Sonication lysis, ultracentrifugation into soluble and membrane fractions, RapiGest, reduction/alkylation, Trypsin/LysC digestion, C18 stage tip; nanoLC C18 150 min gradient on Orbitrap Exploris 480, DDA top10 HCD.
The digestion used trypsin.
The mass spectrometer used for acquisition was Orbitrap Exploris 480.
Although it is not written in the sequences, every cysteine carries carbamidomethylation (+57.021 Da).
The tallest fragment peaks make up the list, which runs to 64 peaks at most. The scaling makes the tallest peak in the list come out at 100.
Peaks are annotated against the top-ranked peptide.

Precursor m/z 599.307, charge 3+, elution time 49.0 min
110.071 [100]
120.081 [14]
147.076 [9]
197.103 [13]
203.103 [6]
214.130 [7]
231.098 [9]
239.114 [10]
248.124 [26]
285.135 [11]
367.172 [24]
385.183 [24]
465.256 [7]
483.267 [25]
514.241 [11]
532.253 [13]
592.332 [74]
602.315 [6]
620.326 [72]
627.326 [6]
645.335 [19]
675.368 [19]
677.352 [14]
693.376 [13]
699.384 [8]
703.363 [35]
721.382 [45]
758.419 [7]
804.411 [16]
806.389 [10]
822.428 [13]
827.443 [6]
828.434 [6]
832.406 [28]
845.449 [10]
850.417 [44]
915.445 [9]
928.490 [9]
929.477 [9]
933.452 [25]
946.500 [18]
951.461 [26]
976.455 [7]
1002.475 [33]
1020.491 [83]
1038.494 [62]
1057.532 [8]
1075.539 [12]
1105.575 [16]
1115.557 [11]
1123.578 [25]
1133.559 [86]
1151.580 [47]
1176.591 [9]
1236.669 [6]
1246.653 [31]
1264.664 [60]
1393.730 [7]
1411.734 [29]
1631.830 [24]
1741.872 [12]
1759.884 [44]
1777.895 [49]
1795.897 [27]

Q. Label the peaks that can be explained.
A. 110.071 = imm H | 120.081 = imm F | 147.076 = y1 | 197.103 = b2-17 | 214.130 = b2 | 231.098 = y2-17 | 239.114 = internal TH | 248.124 = y2 | 285.135 = internal FH | 367.172 = y3-18 | 385.183 = y3 | 465.256 = b5-18 | 483.267 = b5 | 514.241 = y4-18 | 532.253 = y4 | 592.332 = a6 | 602.315 = b6-18 | 620.326 = b6 | 627.326 = y5-18 | 645.335 = y5 | 703.363 = b7-18 | 758.419 = y6 | 827.443 = y7-18 | 832.406 = b8-18 | 845.449 = y7 | 850.417 = b8 | 928.490 = y8-18 | 929.477 = y8-17 | 933.452 = b9-18 | 946.500 = y8 | 951.461 = b9 | 1020.491 = b10-18 | 1038.494 = b10 | 1057.532 = y9-18 | 1075.539 = y9 | 1123.578 = a11 | 1133.559 = b11-18 | 1151.580 = b11 | 1176.591 = y10 | 1236.669 = a12 | 1246.653 = b12-18 | 1264.664 = b12 | 1393.730 = b13-18 | 1411.734 = b13 | 1631.830 = b15-18 | 1795.897 = precursor

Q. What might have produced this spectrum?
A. GRPATHTETSILFHTQ
ID confidence: 99%
Runners-up: none found

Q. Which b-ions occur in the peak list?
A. b2, b5, b6, b8, b9, b10, b11, b12 and b13.